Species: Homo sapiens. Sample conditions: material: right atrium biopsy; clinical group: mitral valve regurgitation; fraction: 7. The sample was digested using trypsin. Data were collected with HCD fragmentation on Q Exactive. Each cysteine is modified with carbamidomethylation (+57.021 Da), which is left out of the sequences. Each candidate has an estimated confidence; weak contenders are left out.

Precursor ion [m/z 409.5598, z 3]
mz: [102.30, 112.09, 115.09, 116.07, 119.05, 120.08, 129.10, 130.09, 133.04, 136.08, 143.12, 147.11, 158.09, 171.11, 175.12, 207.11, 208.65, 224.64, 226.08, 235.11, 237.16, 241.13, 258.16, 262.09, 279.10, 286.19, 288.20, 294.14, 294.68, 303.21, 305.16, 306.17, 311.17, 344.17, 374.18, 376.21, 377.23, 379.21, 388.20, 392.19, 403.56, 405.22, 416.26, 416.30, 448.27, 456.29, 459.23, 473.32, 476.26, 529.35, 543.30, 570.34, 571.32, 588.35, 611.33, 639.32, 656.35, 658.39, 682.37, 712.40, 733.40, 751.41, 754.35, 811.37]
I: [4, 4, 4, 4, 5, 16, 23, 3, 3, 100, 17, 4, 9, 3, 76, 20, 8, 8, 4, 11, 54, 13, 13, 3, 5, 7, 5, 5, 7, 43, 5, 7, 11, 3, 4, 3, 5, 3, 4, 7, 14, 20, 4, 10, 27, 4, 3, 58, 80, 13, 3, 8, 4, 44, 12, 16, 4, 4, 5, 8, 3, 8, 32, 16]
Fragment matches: 175.12 y1 +R, 303.21 y2 +K, 416.30 y3 +L, 208.65 y3^2, 473.32 y4 +G, 237.16 y4^2, 588.35 y5 +D, 294.68 y5^2, 751.41 y6 +Y, 376.21 y6^2, 258.16 b2 +TR, 405.22 b3 +F, 476.26 b4 +A, 639.32 b5 +Y, 754.35 b6 +D, 811.37 b7 +G, 158.09 y1-NH3, 286.19 y2-NH3, 456.29 y4-NH3, 570.34 y5-H2O, 571.32 y5-NH3, 733.40 y6-H2O, 241.13 b2-NH3, 388.20 b3-NH3, 459.23 b4-NH3, 377.23 a3, 448.27 a4, 611.33 a5, 403.56 parent-H2O^3, 143.12 internal-GL-CO, 171.11 internal-GL, 207.11 internal-AY-CO, 235.11 internal-AY, 279.10 internal-YD, 112.09 imm R-NH3, 120.08 imm F, 136.08 imm Y
Peptide: TRFAYDGLKR, probability 0.99
Molecular formula: C55H87N17O15 | Calculated monoisotopic mass: 1225.6568 Da | Backbone bonds with an ion: 8 of 9 | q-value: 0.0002 | Observed mass: 1225.658 Da | Residues whose order the peaks leave open: T1-R2